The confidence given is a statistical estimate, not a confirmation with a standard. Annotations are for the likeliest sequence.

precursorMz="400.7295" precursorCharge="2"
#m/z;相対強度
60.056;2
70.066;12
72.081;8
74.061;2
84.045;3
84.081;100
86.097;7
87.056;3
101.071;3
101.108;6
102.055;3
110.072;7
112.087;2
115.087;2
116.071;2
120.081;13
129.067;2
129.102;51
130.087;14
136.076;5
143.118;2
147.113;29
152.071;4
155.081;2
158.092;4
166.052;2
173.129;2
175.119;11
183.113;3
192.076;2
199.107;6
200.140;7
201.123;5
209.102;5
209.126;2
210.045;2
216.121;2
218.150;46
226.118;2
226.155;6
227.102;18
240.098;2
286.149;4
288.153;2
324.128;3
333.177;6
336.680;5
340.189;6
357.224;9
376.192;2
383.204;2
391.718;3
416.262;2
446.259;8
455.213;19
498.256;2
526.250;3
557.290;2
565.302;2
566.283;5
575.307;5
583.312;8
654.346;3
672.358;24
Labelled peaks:
147.11: y1 +K
218.15: y2 +A
575.31: y5 +DEI
288.15: y5^2
672.36: y6 +P
336.68: y6^2
226.16: b2 +KP
583.31: b5 +DEI
654.35: b6 +A
129.10: y1-18
130.09: y1-17
200.14: y2-18
201.12: y2-17
557.29: y5-18
209.13: b2-17
227.10: b4-17^2
565.30: b5-18
566.28: b5-17
101.11: a1
455.21: internal PDEI
526.25: internal PDEIA
70.07: imm P
84.05: imm E-18
84.08: imm K-17
86.10: imm L/I
102.06: imm E
Ranked matches: {"KPDEIAK": "80%", "KPDELAK": "5%"}
The I/L forms fit the peaks equally well.

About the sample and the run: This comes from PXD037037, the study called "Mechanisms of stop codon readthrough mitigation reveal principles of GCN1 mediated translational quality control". Organisms in this study: Caenorhabditis elegans and Homo sapiens. Protein digestion was performed with trypsin. Fragmentation was carried out by HCD, with Q Exactive HF as the instrument.